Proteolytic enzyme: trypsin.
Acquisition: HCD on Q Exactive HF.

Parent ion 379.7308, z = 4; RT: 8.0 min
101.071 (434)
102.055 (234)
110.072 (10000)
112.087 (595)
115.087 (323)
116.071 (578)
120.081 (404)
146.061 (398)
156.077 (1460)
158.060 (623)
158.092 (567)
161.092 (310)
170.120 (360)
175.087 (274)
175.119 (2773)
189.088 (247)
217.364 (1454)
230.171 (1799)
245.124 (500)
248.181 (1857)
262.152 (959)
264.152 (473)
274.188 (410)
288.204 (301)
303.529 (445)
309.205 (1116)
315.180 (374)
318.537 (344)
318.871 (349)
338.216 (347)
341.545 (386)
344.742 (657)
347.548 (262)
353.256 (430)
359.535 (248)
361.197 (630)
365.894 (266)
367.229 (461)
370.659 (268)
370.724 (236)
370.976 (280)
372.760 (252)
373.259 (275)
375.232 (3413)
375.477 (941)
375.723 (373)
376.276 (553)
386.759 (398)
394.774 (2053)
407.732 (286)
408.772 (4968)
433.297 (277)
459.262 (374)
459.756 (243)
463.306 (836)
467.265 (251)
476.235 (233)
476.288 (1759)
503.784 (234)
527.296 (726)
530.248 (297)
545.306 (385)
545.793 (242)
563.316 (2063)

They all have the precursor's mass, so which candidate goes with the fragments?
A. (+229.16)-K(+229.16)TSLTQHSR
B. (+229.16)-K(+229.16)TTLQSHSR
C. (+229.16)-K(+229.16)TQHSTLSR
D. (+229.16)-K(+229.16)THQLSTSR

C, namely (+229.16)-K(+229.16)TQHSTLSR. Matched b and y ions stand at 3 for A, 3 for B, 9 for C and 5 for D.

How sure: very high
Assigned peaks: 175.119 = y1 | 262.152 = y2 | 375.232 = y3 | 476.288 = y4 | 563.316 = y5 | 344.742 = b2++ | 408.772 = b3++ | 318.537 = b4+++ | 347.548 = b5+++ | 158.092 = y1-NH3 | 245.124 = y2-NH3 | 459.262 = y4-NH3 | 545.306 = y5-H2O | 375.477 = precursor-NH3++++ | 161.092 = internal ST-CO | 189.088 = internal ST | 101.071 = imm Q | 110.072 = imm H | 112.087 = imm R-NH3 | 230.171 = cleaved tag | 318.871 = b4+++ isotope